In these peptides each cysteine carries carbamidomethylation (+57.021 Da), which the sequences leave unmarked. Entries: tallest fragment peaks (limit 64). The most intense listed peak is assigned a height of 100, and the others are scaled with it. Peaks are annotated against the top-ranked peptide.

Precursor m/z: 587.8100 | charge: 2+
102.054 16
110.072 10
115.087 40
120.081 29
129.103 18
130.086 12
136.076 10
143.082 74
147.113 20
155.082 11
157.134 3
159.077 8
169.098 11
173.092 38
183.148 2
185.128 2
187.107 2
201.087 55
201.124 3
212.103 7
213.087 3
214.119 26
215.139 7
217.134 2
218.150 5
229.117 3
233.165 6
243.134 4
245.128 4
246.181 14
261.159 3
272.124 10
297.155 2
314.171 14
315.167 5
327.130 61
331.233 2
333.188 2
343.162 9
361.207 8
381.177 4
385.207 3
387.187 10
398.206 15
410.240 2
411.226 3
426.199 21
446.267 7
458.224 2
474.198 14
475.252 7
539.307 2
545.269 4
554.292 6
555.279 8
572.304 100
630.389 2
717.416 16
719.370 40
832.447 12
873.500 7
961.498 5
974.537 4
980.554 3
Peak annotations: 147.113 y1, 246.181 y2, 361.207 y3, 475.252 y4, 572.304 y5, 719.370 y6, 961.498 y8, 143.082 b2, 214.119 b3, 343.162 b4, 129.103 y1-H2O, 130.086 y1-NH3, 458.224 y4-NH3, 554.292 y5-H2O, 555.279 y5-NH3, 115.087 a2, 315.167 a4, 173.092 int. AE-CO, 201.087 int. AE, 212.103 int. PN, 215.139 int. EL-CO, 217.134 int. FP-CO, 233.165 int. LF-CO, 243.134 int. EL, 245.128 int. FP, 261.159 int. LF, 272.124 int. AAE, 314.171 int. AEL, 327.130 int. PND, 385.207 int. AAEL, 426.199 int. PNDV, 474.198 int. FPND, 102.054 Imm-E, 120.081 Imm-F
Proposed peptide: AAAELFPNDVK, 99%
Modifications: none; Intensity explained: 80%; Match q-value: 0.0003; Source protein: M20/M25/M40 family peptidase (TPE_0674, S5ZST7)

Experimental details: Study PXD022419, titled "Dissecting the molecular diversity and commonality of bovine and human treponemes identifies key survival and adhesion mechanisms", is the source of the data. Cell pellets lysed in SDS/DTT with heating and sonication, FASP digestion with trypsin, desalted; nanoLC on a 50 cm C18 column with a 90 min gradient; Q Exactive data-dependent top-10 HCD. Sample conditions: organism: Treponema pedis; material: cell pellet. Protease: trypsin. Instrument: Q Exactive.